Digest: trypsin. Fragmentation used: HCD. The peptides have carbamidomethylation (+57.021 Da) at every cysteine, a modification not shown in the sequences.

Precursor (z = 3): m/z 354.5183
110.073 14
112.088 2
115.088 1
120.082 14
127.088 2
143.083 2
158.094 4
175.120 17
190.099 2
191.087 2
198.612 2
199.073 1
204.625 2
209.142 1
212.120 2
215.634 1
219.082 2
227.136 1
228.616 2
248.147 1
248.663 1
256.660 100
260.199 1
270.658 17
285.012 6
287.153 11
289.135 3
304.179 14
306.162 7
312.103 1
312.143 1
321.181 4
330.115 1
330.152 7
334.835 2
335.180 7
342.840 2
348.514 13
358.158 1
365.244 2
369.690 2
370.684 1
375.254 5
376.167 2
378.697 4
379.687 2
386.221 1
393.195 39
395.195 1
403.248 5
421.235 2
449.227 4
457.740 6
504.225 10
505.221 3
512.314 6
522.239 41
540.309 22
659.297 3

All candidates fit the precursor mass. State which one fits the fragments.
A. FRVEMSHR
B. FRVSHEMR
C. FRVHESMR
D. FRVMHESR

Selected: C, FRVHESMR.

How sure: near certain
Annotated peaks: 110.073 [imm. H], 112.088 [imm. R-NH3], 120.082 [imm. F], 158.094 [y1-NH3], 175.120 [y1], 191.087 [internal SM-CO], 219.082 [internal SM], 270.658 [b4²⁺], 287.153 [b2-NH3], 289.135 [y2-NH3], 304.179 [b2], 306.162 [y2], 330.152 [y5²⁺], 335.180 [b5²⁺], 348.514 [parent-H2O³⁺], 369.690 [b6-H2O²⁺], 370.684 [y6-H2O²⁺], 375.254 [a3], 376.167 [y3-NH3], 378.697 [b6²⁺], 379.687 [y6²⁺], 386.221 [b3-NH3], 393.195 [y3], 403.248 [b3], 449.227 [y7-NH3²⁺], 457.740 [y7²⁺], 504.225 [y4-H2O], 512.314 [a4], 522.239 [y4], 540.309 [b4], 659.297 [y5]